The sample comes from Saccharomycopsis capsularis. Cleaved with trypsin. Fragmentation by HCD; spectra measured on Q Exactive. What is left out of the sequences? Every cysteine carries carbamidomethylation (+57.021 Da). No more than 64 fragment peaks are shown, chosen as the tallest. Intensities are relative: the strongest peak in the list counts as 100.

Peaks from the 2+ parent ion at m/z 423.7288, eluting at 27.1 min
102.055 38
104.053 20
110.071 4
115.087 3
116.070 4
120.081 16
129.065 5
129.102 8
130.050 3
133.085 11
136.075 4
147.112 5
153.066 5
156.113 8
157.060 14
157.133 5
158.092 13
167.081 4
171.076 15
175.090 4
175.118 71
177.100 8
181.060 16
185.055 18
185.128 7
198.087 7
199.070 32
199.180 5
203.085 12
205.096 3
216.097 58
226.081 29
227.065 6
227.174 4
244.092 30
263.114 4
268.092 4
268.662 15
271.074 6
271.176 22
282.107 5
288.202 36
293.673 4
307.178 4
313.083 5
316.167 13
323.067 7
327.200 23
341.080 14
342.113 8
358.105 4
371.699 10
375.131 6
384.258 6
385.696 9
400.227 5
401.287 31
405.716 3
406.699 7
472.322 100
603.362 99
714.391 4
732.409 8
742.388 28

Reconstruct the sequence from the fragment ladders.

The precursor at m/z 423.7288 with charge 2+ has a neutral mass of 845.443 Da.

y ladder as read from the C-terminus, with water plus a proton (19.018) as the base:
y1 175.118: +156.100 = R
y2 288.202: +113.084 = L/I
y3 401.287: +113.085 = L/I
y4 472.322: +71.035 = A
y5 603.362: +131.040 = M
y6 732.409: +129.047 = E
Subtracting the last y ion from MH+: 114.04 = N

From the N-terminus, the b series, with one proton (1.007) as its origin:
b2 244.092: +243.085 = tentatively D + Q, or E + N, or G + W, order unknown
b3 375.131: +131.039 = M

The peptide comes out as NEMALLR, calculated mass 845.443 Da. These steps cannot tell L from I.

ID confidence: secure
Assignments: y_4 at 472.322, y_5 at 603.362, y_1 at 175.118, a_2 at 216.097, E immonium at 102.055, y_2 at 288.202, y_3 at 401.287, b_2 at 244.092, b_2-H2O at 226.081, y_2-NH3 at 271.176, M immonium at 104.053, MAL internal at 316.167, y_1-NH3 at 158.092, MA internal at 203.085, y_6 at 732.409, AL internal at 185.128, b_3 at 375.131, y_3-NH3 at 384.258, b_2-NH3 at 227.065, AL-CO internal at 157.133, LL-CO internal at 199.180, MA-CO internal at 175.090, b_3-NH3 at 358.105, LL internal at 227.174, y_5-NH3(2+) at 293.673, y_6-H2O at 714.391